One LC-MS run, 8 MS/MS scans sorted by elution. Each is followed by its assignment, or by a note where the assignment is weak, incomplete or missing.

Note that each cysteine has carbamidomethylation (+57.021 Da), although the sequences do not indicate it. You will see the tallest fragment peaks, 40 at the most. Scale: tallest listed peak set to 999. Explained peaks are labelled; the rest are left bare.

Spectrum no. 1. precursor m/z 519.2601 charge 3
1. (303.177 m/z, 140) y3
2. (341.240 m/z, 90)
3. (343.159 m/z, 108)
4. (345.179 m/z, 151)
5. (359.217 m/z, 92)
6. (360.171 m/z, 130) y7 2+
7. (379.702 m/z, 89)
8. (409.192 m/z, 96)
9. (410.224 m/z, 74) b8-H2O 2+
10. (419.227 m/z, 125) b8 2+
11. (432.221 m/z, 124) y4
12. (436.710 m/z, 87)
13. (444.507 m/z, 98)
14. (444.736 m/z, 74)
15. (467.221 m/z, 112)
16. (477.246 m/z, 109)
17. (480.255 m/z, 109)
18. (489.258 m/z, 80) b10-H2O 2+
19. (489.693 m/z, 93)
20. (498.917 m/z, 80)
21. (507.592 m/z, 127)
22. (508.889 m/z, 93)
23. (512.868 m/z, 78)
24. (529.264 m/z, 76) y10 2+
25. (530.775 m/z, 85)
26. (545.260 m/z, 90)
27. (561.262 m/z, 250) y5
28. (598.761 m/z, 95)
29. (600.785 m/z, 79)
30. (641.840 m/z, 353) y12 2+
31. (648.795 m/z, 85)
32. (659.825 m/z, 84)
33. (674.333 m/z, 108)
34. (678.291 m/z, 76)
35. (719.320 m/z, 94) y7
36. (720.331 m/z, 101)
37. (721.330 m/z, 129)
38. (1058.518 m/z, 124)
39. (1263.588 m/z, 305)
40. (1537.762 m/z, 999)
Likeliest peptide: DGTPKPQLSAEEAGR (confidence 90%)
PTMs: none; Cleavages seen: 6 of 14; Measured neutral mass: 1554.758 Da

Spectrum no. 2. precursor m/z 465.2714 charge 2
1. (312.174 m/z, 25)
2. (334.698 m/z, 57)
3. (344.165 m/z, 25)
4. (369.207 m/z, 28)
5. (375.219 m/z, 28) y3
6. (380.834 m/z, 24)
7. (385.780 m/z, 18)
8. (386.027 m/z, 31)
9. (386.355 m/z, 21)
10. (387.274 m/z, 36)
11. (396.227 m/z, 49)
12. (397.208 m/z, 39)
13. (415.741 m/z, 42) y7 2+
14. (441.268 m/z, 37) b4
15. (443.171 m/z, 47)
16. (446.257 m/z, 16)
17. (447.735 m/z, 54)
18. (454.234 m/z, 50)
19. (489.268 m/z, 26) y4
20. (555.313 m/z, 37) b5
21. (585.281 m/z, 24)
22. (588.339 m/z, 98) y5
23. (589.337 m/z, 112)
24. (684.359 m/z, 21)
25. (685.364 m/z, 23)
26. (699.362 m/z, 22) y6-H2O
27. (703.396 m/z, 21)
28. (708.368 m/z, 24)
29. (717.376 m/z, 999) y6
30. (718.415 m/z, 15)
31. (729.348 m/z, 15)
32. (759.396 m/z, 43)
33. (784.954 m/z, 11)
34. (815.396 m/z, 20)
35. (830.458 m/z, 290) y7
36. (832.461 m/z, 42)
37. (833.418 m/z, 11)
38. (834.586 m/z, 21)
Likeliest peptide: VLEVNVEK (confidence 99%)
PTMs: none; Cleavages seen: 5 of 7; Measured neutral mass: 928.528 Da

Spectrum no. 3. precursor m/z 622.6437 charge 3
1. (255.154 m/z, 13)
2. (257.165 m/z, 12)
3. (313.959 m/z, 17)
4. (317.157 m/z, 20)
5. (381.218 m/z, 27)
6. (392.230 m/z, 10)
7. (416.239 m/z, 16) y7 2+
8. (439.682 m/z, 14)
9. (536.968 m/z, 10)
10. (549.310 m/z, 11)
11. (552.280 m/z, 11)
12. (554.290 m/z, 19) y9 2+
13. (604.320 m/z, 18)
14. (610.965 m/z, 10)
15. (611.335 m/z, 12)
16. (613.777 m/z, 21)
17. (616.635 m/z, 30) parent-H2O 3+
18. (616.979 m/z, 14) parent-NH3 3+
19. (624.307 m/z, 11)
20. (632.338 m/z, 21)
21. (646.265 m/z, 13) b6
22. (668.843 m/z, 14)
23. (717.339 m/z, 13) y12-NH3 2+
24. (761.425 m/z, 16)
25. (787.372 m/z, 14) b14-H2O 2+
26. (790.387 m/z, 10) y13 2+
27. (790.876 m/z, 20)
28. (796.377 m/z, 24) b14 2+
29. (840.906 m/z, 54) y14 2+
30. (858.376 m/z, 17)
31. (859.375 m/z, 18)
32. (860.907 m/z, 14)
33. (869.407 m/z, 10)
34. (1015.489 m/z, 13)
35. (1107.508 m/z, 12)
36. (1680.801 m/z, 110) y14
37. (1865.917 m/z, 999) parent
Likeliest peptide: GKTEDDIEFAKDLEQK (confidence 90%)
PTMs: none; Cleavages seen: 6 of 15; Measured neutral mass: 1864.909 Da

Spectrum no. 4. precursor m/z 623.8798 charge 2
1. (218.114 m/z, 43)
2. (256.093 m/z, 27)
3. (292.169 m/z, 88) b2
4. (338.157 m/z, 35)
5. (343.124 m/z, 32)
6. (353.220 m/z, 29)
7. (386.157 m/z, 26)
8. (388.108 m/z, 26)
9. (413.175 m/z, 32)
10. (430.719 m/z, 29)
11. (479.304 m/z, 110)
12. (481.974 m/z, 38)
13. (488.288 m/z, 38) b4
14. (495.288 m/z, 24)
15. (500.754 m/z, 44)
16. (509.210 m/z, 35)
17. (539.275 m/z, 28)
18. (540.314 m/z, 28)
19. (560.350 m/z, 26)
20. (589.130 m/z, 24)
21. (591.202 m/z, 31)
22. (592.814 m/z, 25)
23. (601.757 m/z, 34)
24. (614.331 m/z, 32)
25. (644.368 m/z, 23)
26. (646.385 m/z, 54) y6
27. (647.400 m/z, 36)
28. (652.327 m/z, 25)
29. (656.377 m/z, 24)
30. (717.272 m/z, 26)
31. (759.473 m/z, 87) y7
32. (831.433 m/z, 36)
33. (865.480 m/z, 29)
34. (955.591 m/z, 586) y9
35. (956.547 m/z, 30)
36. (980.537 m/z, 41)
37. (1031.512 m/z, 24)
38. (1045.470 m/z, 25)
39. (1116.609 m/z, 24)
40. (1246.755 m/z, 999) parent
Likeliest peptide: YKPVISGIITR (confidence 90%)
PTMs: none; Cleavages seen: 3 of 10; Measured neutral mass: 1245.745 Da

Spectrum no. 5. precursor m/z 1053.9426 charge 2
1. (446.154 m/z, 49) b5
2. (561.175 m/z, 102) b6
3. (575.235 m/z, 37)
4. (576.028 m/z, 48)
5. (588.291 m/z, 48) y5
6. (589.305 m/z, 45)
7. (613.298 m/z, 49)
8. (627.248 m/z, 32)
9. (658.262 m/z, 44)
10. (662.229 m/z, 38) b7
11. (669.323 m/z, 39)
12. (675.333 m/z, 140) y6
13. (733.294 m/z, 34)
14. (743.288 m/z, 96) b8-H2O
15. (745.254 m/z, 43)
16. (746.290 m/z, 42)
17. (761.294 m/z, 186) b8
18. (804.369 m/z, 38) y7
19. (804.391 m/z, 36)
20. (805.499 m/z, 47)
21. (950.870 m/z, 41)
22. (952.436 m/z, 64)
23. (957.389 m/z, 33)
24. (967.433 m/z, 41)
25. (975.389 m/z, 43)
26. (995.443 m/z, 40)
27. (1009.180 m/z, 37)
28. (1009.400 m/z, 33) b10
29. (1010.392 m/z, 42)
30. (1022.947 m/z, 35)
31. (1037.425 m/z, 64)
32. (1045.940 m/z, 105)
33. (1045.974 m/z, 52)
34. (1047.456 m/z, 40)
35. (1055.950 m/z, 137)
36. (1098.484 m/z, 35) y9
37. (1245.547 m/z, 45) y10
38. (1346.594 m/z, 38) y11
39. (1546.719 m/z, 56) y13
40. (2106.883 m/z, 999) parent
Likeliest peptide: ADDGSDTVTFM[Oxidation]FESPTQDK (confidence 99%)
PTMs: oxidation on M11; Cleavages seen: 9 of 18; Protein: Proliferating cell nuclear antigen 2 (PCNA2, Q9ZW35); Measured neutral mass: 2105.871 Da

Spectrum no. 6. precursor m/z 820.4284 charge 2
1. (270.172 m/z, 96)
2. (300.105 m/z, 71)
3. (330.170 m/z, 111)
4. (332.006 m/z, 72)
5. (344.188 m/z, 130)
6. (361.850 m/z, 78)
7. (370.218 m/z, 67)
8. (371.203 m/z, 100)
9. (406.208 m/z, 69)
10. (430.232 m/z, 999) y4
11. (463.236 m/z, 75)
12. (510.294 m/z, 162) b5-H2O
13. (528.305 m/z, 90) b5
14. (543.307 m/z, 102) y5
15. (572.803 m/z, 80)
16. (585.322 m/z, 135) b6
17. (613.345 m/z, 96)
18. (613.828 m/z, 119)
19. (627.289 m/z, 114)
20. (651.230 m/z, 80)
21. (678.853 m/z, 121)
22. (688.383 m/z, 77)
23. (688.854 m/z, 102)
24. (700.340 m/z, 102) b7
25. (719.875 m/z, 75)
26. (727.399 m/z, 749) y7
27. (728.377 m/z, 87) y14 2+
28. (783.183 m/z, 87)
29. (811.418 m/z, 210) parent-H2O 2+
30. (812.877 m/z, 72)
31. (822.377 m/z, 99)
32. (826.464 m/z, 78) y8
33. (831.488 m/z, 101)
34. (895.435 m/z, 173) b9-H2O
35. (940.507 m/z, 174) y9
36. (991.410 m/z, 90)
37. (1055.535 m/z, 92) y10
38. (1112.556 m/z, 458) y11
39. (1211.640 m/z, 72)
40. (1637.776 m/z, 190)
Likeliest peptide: LATELGDNVPSLPEGK (confidence 99%)
PTMs: none; Cleavages seen: 8 of 15; Measured neutral mass: 1638.842 Da

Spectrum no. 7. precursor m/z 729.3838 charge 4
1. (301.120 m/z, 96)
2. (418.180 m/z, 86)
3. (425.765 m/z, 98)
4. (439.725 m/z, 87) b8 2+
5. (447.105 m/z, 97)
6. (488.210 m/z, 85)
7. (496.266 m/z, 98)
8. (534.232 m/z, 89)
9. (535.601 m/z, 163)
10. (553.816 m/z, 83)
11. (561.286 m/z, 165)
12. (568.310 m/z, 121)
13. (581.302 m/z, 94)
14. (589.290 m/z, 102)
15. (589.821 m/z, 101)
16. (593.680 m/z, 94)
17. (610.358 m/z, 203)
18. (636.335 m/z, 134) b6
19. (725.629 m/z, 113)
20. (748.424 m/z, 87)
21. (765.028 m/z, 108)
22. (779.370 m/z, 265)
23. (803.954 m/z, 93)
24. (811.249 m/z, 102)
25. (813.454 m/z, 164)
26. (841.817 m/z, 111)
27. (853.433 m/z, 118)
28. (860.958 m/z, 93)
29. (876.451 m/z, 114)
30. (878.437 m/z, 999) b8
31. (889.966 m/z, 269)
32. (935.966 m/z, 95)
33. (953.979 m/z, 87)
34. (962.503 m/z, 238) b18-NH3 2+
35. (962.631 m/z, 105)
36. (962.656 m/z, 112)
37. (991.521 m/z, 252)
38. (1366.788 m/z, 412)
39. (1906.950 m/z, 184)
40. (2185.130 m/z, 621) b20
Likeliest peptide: ELHGKANQAPLDIKDVPNDEVIPM[Oxidation]VR (confidence 45%)
Measured neutral mass: 2913.506 Da

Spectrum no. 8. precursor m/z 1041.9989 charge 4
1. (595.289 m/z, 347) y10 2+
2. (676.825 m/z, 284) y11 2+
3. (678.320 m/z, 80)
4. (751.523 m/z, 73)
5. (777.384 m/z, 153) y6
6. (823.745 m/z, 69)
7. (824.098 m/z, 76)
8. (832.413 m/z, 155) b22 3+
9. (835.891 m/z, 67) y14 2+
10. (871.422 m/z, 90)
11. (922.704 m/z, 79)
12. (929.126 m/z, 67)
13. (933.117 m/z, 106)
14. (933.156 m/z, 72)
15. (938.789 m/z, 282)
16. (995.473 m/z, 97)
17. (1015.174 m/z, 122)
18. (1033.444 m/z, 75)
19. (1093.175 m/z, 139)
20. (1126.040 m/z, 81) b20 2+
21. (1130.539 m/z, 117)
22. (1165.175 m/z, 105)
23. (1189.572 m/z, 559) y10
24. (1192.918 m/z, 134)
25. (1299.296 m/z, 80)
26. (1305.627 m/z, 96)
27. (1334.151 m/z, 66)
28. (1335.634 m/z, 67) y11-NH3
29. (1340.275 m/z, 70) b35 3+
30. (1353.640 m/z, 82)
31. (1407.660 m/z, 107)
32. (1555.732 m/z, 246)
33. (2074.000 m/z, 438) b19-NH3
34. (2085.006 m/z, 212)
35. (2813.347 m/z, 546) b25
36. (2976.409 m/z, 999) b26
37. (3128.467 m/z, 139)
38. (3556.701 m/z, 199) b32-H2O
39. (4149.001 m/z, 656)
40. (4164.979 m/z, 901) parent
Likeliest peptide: VYTMGPPREELSSRSVSLTCMINGFYPSDISVEWEK (confidence 60%)
Measured neutral mass: 4163.966 Da

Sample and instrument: Material from Arabidopsis thaliana was analysed. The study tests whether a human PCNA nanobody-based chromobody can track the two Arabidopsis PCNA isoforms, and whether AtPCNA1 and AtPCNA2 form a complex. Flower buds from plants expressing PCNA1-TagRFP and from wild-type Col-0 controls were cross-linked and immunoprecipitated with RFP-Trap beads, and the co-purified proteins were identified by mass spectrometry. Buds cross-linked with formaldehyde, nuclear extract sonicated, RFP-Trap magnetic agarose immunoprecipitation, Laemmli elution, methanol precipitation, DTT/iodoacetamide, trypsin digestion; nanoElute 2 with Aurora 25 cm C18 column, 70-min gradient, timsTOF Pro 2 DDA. The sample: material: flower buds; genotype: pPCNA1-PCNA1-TagRFP expressing; treatment: pull-down with RFP-Trap; extract: formaldehyde cross-linked RFP-Trap immunoprecipitate. The protease used was trypsin. Tandem mass spectra were obtained on timsTOF Pro 2.